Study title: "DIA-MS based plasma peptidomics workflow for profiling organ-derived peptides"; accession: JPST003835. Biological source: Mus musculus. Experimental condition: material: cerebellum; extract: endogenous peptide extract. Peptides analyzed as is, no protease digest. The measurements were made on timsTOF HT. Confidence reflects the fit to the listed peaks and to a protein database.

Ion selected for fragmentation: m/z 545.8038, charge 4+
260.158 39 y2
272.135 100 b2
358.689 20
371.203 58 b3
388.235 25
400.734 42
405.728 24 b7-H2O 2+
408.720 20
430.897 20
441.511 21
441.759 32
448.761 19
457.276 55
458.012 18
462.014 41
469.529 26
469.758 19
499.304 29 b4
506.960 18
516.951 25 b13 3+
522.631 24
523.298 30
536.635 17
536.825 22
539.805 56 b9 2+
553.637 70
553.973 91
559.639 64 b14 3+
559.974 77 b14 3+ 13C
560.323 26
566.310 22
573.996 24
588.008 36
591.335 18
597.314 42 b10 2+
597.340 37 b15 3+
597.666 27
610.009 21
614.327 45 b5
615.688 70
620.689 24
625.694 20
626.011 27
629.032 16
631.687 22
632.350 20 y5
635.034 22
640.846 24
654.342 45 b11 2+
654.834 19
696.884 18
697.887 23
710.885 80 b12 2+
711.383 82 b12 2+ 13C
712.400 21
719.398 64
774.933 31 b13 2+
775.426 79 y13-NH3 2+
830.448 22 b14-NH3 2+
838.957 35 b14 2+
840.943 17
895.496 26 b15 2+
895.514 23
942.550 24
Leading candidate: RDVKDTILHDNLKQLMLQ (0.99)
PTMs: none
Elemental formula: C94H162N28O29S
Precursor error: +3.6 ppm
Share of listed intensity explained: 45%
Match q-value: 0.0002
Protein: Guanine nucleotide-binding protein subunit alpha-13 (Gna13, P27601)